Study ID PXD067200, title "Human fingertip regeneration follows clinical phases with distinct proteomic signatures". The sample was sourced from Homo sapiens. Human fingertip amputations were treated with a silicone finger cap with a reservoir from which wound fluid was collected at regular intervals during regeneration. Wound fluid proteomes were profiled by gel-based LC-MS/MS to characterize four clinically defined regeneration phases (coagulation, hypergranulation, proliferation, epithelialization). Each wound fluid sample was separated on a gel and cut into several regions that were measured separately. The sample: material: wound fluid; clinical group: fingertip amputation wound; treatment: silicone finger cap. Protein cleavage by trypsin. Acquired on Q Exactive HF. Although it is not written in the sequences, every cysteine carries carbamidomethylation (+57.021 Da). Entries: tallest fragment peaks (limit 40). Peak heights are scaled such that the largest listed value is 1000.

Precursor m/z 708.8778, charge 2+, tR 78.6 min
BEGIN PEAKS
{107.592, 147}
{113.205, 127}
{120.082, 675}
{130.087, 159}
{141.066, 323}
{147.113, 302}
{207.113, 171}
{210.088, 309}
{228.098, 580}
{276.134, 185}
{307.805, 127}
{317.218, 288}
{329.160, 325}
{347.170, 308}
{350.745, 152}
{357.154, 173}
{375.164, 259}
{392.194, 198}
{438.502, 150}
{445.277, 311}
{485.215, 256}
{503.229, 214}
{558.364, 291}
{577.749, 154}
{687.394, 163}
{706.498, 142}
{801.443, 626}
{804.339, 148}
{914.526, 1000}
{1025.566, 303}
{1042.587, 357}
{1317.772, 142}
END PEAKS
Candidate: (+26)-GGSFQLNELQGLK, probability 90%
Mods: an acetaldehyde adduct on the N-terminus
Monoisotopic mass: 1415.7409 Da
Error: +0.1 ppm
Cleavages seen: 10 of 12
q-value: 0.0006
Peak annotations: 914.53 is y8+, 120.08 is imm(F), 801.44 is y7+, 228.10 is b3+, 1042.59 is y9+, 141.07 is b2+, 445.28 is y4+, 210.09 is b3-H2O+, 347.17 is a4+, 1025.57 is y9-NH3+, 147.11 is y1+, 558.36 is y5+, 317.22 is y3+, 375.16 is b4+, 485.22 is b5-H2O+, 503.23 is b5+, 276.13 is internal FQ, 357.15 is b4-H2O+, 687.39 is y6+, 130.09 is y1-NH3+